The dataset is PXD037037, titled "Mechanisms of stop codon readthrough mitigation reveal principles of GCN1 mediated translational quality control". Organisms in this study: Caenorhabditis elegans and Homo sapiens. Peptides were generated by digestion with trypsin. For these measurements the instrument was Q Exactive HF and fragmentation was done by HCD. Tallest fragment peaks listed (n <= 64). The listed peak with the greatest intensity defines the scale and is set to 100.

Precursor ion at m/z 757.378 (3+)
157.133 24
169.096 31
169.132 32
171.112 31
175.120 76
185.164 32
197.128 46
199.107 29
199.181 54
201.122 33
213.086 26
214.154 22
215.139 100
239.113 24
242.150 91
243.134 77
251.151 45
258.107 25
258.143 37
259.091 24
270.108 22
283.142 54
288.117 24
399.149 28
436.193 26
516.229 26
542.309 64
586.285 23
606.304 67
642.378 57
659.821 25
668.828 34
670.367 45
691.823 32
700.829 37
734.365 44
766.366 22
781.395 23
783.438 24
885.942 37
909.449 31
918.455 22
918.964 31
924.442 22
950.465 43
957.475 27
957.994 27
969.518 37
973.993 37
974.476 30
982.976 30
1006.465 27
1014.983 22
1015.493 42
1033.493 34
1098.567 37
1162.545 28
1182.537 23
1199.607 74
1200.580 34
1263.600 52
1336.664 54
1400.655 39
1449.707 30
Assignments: 175.120 (y1 +R), 436.193 (y3 +NM(+15.99)), 606.304 (y5 +GL), 734.365 (y6 +Q), 1033.493 (y9 +GEL), 1162.545 (y10 +E), 1263.600 (y11 +T), 1400.655 (y12 +H), 700.829 (y12 2+), 885.942 (y16 2+), 950.465 (y17 2+ +E), 1014.983 (y18 2+ +E), 242.150 (b3 +GAI), 1015.493 (y9-H2O), 1199.607 (y11-CH4SO), 1336.664 (y12-CH4SO), 668.828 (y12-CH4SO 2+), 691.823 (y12-H2O 2+), 1006.465 (y18-NH3 2+), 909.449 (b18-NH3 2+), 214.154 (a3), 258.143 (int(SAV)), 270.108 (int(ESA-H2O)), 288.117 (int(ESA))
Proposed peptide: GAIEESAVLHTEGELQGLNM(+15.99)R
Reliability: 99%
Elemental formula: C94H156N28O35S; Intensity explained: 41%; Cleavages seen: 11 of 20; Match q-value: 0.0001; Protein: Probable isocitrate dehydrogenase [NAD] subunit beta, mitochondrial (idhb-1, Q93353); Position in protein: 107-127; Measured neutral mass: 2269.112 Da